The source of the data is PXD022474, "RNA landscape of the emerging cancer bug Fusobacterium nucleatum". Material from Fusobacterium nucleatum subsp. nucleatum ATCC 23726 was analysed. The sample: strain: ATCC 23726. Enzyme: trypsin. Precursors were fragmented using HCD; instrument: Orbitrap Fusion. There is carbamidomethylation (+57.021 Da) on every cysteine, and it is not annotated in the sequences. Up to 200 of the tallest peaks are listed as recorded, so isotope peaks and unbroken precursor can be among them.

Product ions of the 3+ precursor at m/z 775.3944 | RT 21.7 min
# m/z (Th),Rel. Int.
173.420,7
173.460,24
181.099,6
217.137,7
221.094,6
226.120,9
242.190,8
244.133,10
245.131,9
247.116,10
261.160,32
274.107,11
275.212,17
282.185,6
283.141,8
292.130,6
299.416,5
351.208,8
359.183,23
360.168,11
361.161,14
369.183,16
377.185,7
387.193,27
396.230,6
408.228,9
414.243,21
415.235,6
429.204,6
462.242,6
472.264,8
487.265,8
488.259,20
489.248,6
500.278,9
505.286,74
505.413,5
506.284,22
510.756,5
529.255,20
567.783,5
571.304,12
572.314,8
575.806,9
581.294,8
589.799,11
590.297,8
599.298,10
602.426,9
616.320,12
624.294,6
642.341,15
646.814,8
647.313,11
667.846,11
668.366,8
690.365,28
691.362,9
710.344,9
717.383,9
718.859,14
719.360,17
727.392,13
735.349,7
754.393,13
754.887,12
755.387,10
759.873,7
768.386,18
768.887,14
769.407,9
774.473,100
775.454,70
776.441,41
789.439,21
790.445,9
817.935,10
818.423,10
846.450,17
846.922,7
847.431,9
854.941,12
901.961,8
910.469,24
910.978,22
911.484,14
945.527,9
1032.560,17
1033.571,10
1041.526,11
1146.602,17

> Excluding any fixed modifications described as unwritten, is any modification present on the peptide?
No, none.

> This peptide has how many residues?
Residues: 21.

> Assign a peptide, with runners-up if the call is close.
LGYQHKWAGHNSGVVGQPFNK
How sure: almost certain, 99%

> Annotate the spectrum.
261.160: y2, 408.228: y3, 505.286: y4, 690.365: y6, 789.439: y7, 945.527: y9, 1032.560: y10, 1146.602: y11, 642.341: y12(2+), 462.242: b4, 599.298: b5, 727.392: b6, 1041.526: b9, 589.799: b10(2+), 646.814: b11(2+), 718.859: b13(2+), 768.386: b14(2+), 817.935: b15(2+), 846.450: b16(2+), 910.469: b17(2+), 244.133: y2-NH3, 488.259: y4-NH3, 616.320: y5-NH3, 854.941: y16-NH3(2+), 581.294: b5-H2O, 710.344: b13-NH3(2+), 759.873: b14-NH3(2+), 901.961: b17-NH3(2+), 571.304: a5, 769.407: parent-H2O(3+), 217.137: int PF-CO, 221.094: int GY, 226.120: int QP, 245.131: int PF, 506.284: y4 iso1, 590.297: b10(2+) iso1, 647.313: b11(2+) iso1, 691.362: y6 iso1, 719.360: b13(2+) iso1, 768.887: b14(2+) iso1, 790.445: y7 iso1, 910.978: b17(2+) iso1, 911.484: b17(2+) iso2, 1033.571: y10 iso1

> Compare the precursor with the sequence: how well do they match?
The deviation from the calculated m/z of 775.3943 is +0.1 ppm.

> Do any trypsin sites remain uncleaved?
1; cleavage was missed after K6.

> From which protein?
Major outer membrane protein (HMPREF0397_1003, D5RCR8), residues 194 to 214.

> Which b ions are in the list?
b4, b5, b6, b9, b10, b11, b13, b14, b15, b16 and b17.